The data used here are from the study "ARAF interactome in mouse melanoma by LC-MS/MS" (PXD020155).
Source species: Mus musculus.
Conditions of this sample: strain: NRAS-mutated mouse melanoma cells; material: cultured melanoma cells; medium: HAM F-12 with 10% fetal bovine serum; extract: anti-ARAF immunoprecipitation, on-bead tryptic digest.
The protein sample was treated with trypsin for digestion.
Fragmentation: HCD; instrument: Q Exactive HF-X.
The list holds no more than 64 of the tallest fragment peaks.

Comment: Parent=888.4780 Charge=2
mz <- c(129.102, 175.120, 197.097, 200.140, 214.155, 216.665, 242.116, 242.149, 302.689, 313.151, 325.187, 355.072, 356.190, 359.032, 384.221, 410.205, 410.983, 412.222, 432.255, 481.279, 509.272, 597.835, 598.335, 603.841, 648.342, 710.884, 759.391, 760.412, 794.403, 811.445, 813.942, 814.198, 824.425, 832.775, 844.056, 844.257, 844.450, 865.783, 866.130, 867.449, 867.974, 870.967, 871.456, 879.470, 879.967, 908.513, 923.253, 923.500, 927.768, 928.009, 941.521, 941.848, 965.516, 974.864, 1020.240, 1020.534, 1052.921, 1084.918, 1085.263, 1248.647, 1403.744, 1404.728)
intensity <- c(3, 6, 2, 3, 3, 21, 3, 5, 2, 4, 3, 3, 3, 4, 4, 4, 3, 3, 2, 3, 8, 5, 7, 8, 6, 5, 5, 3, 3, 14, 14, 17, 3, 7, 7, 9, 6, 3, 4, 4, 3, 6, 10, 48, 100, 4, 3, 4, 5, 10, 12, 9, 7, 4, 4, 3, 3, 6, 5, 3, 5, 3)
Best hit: QLNPENIRPGGPAGLSR (0.90)
Modified residues: none; Chemical formula: C75H126N26O24; Precursor error: -1.3 ppm; Intensity explained: 46%; Cleavages seen: 6 of 16; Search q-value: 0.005; Order not fixed by the main ion series: Q1-L2, P4-E5, N6-R8, P9-A13, G14-S16
Annotation: 175.120 y1, 214.155 a2, 242.149 b2, 325.187 LNP internal, 356.190 b3, 432.255 y4, 597.835 y12++, 598.335 y12++ M+1, 710.884 y14++, 759.391 y15-NH3++, 794.403 y9-NH3, 811.445 y9, 879.470 parent-H2O++, 879.967 parent-NH3++, 965.516 b8, 1403.744 y14-NH3